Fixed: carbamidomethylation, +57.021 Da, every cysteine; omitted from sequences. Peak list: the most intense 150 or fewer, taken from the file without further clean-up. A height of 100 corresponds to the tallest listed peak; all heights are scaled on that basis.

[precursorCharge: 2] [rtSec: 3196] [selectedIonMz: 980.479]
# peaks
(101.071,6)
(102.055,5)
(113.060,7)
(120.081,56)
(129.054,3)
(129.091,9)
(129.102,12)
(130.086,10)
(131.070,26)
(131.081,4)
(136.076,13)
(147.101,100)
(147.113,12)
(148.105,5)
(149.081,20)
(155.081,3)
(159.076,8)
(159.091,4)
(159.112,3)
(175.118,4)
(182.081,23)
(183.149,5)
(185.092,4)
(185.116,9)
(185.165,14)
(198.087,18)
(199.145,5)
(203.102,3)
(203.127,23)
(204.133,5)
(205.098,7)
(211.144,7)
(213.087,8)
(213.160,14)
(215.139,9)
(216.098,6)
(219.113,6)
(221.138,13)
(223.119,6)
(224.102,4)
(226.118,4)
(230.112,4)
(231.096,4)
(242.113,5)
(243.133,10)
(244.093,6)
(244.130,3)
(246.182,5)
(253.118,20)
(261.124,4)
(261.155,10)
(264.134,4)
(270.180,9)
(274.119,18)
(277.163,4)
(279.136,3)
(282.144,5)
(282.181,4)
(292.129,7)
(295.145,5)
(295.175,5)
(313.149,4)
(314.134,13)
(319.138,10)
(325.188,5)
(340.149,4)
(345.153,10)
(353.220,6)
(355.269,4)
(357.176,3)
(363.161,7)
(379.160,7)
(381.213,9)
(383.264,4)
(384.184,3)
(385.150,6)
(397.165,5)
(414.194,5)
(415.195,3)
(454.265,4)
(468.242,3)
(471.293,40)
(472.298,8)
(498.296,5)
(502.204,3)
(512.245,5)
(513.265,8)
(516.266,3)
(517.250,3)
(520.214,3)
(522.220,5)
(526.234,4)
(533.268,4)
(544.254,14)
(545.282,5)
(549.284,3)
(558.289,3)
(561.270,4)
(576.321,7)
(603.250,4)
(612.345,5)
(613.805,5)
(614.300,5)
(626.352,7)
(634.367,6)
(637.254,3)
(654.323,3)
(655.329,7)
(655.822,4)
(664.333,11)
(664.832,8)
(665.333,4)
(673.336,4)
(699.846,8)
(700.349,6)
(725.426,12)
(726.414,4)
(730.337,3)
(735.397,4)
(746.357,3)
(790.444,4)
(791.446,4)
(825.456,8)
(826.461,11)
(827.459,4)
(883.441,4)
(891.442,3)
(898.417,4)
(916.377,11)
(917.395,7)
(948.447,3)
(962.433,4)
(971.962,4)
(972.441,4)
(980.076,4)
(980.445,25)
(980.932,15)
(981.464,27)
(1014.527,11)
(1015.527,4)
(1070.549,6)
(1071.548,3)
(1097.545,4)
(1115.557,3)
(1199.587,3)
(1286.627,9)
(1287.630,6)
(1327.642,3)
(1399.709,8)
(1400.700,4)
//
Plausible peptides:
  IVGLDQVTGMTETAFGSAY 90%
PTMs: none; Chemical formula: C86H134N20O30S; Monoisotopic mass: 1958.9295 Da; Matched intensity: 26%; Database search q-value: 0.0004; Specificity: one end was not made by the enzyme; Residues whose order the peaks leave open: I1-V2, G9-M10, E12-F15
Assignments: 101.07 imm Q, 102.06 imm E, 120.08 imm F, 136.08 imm Y, 182.08 y(1), 185.17 a(2), 198.09 internal GSA-H2O, 213.16 b(2), 216.10 internal GSA, 253.12 y(2), 270.18 b(3), 274.12 internal FGS-H2O, 292.13 internal FGS, 340.15 y(3), 355.27 a(4), 357.18 internal LDQ, 379.16 y(4)-H2O, 383.26 b(4), 397.17 y(4), 498.30 b(5), 526.23 y(5)-H2O, 626.35 b(6), 725.43 b(7), 826.46 b(8), 827.46 b(8) iso1, 971.96 parent-NH3^2+, 1014.53 b(10), 1015.53 b(10) iso1, 1097.55 b(11)-H2O, 1115.56 b(11), 1327.64 b(13)-H2O

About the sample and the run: Species of origin: Homo sapiens. HEK293T cells transfected 48 h with FLAG-MELK or empty vector; lysates immunoprecipitated with anti-FLAG M2 agarose, eluted with 3×FLAG peptide, trypsin digested; LC-MS/MS on Q Exactive HF. For digestion, trypsin was used. Spectra from Q Exactive HF, fragmentation method HCD.